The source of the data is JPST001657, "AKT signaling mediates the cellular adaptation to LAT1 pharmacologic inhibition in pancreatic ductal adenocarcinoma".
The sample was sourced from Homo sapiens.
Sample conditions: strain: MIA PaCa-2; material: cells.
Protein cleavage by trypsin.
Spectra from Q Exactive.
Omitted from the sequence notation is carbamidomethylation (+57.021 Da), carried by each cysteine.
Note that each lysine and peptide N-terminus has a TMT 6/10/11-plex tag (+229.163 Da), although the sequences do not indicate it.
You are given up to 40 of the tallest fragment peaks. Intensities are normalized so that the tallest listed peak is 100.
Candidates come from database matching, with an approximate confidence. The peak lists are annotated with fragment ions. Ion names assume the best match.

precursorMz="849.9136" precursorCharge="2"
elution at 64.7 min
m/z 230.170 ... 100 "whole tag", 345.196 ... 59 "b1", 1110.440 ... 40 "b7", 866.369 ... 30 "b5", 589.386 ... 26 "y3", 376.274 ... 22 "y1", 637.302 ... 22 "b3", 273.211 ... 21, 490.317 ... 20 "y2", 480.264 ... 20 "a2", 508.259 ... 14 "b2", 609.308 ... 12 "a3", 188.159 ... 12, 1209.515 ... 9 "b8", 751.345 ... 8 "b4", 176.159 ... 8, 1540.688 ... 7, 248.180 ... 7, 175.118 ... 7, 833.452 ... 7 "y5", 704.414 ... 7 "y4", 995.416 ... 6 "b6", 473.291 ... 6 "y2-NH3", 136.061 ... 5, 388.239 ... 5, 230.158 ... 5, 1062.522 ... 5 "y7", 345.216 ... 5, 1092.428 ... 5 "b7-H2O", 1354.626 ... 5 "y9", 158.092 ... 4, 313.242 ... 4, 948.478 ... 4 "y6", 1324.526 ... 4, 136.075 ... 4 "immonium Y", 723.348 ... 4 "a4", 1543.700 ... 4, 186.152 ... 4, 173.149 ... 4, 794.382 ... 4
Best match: DYENDEDVNK 99%
Elemental formula: C66[13C]8H113N15[15N]2O28
Theoretical neutral mass: 1697.8150 Da
Cleavages seen: 9 of 9
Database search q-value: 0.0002
Protein's organism: Homo sapiens
Precursor neutral mass: 1697.813 Da